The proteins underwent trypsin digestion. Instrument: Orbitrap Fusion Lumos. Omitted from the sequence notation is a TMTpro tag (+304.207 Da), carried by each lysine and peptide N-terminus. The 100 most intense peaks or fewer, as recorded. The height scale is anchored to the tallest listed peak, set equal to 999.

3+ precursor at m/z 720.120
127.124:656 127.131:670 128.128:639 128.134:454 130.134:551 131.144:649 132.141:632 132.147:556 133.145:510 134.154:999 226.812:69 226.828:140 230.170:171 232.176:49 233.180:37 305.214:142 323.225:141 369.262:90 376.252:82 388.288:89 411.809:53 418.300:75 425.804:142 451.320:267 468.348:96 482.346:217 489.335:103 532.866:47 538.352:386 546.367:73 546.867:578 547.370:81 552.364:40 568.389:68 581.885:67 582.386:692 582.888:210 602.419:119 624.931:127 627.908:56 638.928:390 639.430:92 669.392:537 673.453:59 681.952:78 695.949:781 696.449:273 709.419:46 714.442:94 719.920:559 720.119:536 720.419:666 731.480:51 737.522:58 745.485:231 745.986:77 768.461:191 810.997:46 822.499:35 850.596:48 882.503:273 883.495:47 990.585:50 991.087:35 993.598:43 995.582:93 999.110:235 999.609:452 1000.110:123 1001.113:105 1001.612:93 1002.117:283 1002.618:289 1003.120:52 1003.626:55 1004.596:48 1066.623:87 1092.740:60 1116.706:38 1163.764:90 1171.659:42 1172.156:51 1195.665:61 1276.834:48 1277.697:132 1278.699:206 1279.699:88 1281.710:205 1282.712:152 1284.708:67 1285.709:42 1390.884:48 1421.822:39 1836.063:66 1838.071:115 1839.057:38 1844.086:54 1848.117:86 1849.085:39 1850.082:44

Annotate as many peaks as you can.
451.320 y1+; 538.352 y2+; 669.392 y3+; 768.461 y4+; 882.503 y5+; 995.582 y6+; 1066.623 y7+; 1195.665 y8+; 737.522 b1+; 369.262 b1++; 850.596 b2+; 425.804 b2++; 482.346 b3++; 546.867 b4++; 1163.764 b5+; 582.386 b5++; 638.928 b6++; 1390.884 b7+; 695.949 b7++; 745.485 b8++; 810.997 b9++; 714.442 precursor-NH3+++; 720.119 precursor+++; 305.214 intact tag; 127.124 tag reporter; 127.131 tag reporter; 128.128 tag reporter; 128.134 tag reporter; 130.134 tag reporter; 131.144 tag reporter; 132.141 tag reporter; 132.147 tag reporter; 133.145 tag reporter; 134.154 tag reporter; 547.370 b4++ 13C; 582.888 b5++ 13C; 639.430 b6++ 13C; 696.449 b7++ 13C; 745.986 b8++ 13C

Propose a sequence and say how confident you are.
KLIEAINVMSK (confident)

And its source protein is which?
Methyl-accepting chemotaxis protein (Bd3092, Q6MIQ9), residues 306 to 316.

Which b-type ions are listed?
b1, b2, b3, b4, b5, b6, b7, b8 and b9.